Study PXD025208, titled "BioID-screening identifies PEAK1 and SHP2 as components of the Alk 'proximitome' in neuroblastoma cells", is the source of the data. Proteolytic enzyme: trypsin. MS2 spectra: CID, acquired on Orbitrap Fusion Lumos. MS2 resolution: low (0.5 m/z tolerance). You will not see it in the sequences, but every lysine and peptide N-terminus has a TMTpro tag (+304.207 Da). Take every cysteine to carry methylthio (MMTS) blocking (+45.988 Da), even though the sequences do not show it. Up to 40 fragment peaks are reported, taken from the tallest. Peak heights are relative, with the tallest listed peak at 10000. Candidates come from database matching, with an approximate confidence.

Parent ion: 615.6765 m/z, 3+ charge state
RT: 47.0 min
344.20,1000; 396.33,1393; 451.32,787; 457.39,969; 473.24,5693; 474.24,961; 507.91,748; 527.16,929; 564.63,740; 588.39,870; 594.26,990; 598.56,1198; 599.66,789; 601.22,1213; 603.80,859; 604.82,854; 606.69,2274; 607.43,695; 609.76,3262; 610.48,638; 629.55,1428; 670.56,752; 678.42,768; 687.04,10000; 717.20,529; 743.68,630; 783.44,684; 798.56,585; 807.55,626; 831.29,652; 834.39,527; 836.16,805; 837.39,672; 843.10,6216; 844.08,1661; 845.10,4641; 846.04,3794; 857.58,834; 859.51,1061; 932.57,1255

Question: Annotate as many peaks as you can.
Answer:
473.24 y4
588.39 y5
717.20 y6
831.29 y7
932.57 y8
344.20 b3++
457.39 b5++
507.91 b6++
629.55 b8++
687.04 b9++
743.68 b10++
807.55 b11++
836.16 b12++
783.44 b4-NH3
798.56 b11-H2O++
609.76 precursor-H2O+++
474.24 y4 M+1

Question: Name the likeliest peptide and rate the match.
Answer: RPELLTNEDLQGR
ID confidence: very high

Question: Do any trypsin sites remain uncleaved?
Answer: No missed cleavages.

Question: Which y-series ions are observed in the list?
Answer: y4, y5, y6, y7 and y8.

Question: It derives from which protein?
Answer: Protein arginine N-methyltransferase 7 (PRMT7, Q9NVM4), residues 458 to 470.